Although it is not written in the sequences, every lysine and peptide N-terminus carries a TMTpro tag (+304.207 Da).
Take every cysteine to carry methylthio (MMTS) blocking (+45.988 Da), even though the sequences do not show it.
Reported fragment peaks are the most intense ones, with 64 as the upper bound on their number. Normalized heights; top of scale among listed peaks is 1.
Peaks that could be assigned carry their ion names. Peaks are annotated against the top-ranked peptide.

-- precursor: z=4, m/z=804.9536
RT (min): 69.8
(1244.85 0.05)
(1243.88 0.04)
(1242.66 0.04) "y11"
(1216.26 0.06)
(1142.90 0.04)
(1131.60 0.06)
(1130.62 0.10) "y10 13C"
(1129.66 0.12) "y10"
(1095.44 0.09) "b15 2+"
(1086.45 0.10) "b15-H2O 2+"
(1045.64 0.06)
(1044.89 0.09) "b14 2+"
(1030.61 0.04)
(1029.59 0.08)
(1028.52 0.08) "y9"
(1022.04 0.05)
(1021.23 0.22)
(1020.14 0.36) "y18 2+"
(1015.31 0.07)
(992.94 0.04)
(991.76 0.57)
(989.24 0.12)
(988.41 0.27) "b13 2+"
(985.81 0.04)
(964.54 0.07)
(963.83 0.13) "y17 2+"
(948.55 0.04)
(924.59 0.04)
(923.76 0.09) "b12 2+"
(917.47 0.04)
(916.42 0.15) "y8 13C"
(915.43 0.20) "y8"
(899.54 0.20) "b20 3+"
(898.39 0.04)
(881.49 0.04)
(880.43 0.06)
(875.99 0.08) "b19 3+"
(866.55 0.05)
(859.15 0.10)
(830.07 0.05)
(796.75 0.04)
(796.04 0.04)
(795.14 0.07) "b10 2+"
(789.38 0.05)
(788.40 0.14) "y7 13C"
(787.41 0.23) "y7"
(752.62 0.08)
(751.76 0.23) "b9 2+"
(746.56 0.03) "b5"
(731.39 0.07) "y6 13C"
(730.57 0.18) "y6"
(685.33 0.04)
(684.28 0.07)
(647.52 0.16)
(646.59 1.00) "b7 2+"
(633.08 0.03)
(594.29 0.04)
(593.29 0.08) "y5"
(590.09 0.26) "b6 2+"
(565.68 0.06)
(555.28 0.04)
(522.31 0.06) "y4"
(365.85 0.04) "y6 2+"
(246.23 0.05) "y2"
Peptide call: IAAGEKIPLSQEEITLQGHAFEAR
Assignment confidence: 0.99
Molecular formula: C131[13C]14H236N34[15N]4O43
Cleavages seen: 15 of 23
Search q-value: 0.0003
From protein: Methylcrotonoyl-CoA carboxylase subunit alpha, mitochondrial (MCCC1, Q96RQ3)
Protein positions: 362-385
Taxon: Homo sapiens
Neutral mass: 3215.785 Da
Order not fixed by the main ion series: I1-E5, P8-L9, Q11-E12, F21-E22, A23-R24

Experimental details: The sample is from Homo sapiens. Sample conditions: strain: neuroblastoma cell line expressing inducible ALK-BirA*; material: cells; extract: streptavidin pull-down of biotinylated proteins. Proteins were proteolysed with trypsin. The instrument was Orbitrap Fusion Lumos, and the fragmentation method was CID. Fragment m/z values are accurate only to about 0.5.